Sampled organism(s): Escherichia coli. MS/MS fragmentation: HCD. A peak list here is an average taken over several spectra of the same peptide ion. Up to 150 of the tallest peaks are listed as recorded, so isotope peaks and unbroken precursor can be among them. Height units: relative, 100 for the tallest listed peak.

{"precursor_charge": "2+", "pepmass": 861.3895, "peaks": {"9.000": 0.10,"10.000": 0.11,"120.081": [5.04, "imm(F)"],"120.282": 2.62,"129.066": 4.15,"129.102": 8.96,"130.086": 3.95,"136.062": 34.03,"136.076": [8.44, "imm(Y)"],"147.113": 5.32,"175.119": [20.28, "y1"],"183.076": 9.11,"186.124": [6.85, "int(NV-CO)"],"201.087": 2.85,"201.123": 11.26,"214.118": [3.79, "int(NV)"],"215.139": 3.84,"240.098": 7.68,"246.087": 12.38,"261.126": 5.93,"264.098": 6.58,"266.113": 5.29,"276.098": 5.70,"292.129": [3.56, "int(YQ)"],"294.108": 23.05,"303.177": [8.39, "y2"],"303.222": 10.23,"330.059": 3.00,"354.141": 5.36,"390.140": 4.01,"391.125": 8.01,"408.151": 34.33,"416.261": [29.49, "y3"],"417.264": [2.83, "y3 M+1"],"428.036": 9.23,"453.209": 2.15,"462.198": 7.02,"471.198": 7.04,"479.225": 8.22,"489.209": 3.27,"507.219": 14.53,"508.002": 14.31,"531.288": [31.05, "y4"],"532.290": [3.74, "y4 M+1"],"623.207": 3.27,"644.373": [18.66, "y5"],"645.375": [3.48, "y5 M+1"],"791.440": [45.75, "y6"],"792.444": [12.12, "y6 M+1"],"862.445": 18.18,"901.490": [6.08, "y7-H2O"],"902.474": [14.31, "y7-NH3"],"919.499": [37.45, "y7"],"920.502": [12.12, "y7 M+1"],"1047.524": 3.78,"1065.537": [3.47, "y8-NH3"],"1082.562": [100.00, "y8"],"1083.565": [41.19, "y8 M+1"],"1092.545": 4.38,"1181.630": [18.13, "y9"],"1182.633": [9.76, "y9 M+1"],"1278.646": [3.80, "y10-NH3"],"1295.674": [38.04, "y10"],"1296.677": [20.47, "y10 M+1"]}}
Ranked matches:
- MS[Phospho]QNVYQFIDLQR	0.99
Mods: phosphorylation on S2
Source protein: Glutamate synthase [NADPH] small chain (gltD, P09832)
Residues the ladder does not order: M1-Q3